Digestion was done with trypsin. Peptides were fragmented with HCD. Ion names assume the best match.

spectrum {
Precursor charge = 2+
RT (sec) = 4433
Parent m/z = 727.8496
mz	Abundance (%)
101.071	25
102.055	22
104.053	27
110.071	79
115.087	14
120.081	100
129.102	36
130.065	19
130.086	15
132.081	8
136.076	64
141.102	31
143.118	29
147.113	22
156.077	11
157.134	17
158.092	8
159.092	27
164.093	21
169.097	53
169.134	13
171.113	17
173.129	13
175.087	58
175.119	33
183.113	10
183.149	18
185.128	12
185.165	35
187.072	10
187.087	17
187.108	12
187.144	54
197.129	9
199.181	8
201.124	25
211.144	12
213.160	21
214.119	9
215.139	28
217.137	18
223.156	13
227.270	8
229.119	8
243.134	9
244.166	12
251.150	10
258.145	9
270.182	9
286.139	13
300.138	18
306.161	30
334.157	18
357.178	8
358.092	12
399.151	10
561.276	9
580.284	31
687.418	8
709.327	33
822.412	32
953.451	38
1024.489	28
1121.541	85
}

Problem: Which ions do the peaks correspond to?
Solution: {"102.06": "immonium E", "104.05": "immonium M", "120.08": "immonium F", "158.09": "y1-NH3", "159.09": "immonium W", "175.12": "y1", "300.14": "internal PAM", "306.16": "a2", "334.16": "b2", "561.28": "y10^2+", "580.28": "y5", "709.33": "y6", "822.41": "y7", "953.45": "y8", "1024.49": "y9", "1121.54": "y10"}

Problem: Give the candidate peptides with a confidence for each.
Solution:
1. FWPAMLEGSNFR	firm

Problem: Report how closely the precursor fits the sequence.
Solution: theoretical_mz=727.8479; error=+2.3 ppm.

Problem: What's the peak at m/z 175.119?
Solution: Ion y1 is the peak at m/z 175.119: the last residue (R), charge 1+.

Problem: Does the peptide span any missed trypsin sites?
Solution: No site was missed.

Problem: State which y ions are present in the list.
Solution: y1, y5, y6, y7, y8, y9 and y10.